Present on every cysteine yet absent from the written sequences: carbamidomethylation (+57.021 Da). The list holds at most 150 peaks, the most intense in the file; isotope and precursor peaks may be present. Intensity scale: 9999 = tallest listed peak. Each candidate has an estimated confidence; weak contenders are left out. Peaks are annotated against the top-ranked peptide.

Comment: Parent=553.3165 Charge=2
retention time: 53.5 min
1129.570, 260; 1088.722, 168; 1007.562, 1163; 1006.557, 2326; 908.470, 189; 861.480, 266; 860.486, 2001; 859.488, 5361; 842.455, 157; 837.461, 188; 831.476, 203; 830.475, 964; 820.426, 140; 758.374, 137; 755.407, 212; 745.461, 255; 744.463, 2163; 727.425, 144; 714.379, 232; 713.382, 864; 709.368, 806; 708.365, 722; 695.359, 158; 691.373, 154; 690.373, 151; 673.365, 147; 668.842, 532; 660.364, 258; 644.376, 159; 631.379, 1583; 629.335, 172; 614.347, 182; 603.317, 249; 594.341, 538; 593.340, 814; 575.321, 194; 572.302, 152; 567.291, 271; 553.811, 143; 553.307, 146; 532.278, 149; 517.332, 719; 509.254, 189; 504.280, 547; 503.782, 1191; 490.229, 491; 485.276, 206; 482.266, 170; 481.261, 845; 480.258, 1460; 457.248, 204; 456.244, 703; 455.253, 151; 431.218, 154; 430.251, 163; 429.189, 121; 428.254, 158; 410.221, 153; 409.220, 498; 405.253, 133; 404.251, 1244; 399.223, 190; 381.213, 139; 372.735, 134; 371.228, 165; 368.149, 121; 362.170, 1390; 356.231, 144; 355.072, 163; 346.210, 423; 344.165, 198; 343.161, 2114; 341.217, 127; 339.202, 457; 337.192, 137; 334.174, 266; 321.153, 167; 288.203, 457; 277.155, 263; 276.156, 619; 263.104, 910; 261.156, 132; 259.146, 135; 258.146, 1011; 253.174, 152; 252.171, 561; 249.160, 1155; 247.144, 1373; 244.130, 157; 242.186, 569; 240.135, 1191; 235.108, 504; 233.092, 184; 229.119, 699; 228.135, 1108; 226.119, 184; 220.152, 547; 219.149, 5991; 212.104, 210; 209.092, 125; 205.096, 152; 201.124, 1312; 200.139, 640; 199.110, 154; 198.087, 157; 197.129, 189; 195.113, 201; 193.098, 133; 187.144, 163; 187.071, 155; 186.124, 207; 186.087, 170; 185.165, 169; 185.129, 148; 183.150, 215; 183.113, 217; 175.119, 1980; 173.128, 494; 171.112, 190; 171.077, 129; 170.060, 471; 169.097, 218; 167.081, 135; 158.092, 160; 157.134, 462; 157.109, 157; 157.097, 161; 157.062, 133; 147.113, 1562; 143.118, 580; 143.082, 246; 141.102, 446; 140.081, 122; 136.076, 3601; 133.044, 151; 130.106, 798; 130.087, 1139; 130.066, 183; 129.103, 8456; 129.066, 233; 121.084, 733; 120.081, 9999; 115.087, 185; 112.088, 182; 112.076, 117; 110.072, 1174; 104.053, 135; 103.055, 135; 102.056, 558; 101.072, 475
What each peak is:
147.113 y1 +K
276.156 y2 +E
404.251 y3 +K
517.332 y4 +L
631.379 y5 +N
744.463 y6 +I
372.735 y6^2+
859.488 y7 +D
430.251 y7^2+
1006.557 y8 +F
503.782 y8^2+
247.144 b2 +VF
362.170 b3 +D
830.475 b7
480.258 b8^2+ +E
129.103 y1-18
130.087 y1-17
258.146 y2-18
614.347 y5-17
842.455 y7-17
219.149 a2
334.174 a3
200.139 internal IN-28
201.124 internal DI-28
228.135 internal IN
229.119 internal DI
235.108 internal FD-28
242.186 internal LK
263.104 internal FD
341.217 internal INL
343.161 internal DIN
356.231 internal NLK
371.228 internal LKE
456.244 internal DINL
485.276 internal NLKE
490.229 internal FDIN
102.056 immonium E
120.081 immonium F
121.084 immonium F 13C
130.106 y1-18 13C
220.152 a2 13C
344.165 internal DIN 13C
405.253 y3 13C
457.248 internal DINL 13C
504.280 y8^2+ 13C
745.461 y6 13C
831.476 b7 13C
860.486 y7 13C
1007.562 y8 13C
Call: VFDINLKEK
ID confidence: near certain, 99%
PTMs: none; Explained intensity: 67%; Cleavages seen: 8 of 8

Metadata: organism=Homo sapiens. Recorded for this sample: material: peripheral blood mononuclear cells; treatment: inflammatory stimulation plus dexamethasone; extract: nuclear proteins; method: Q Exactive LC-MS/MS. The protease used was trypsin. Frag. method: HCD.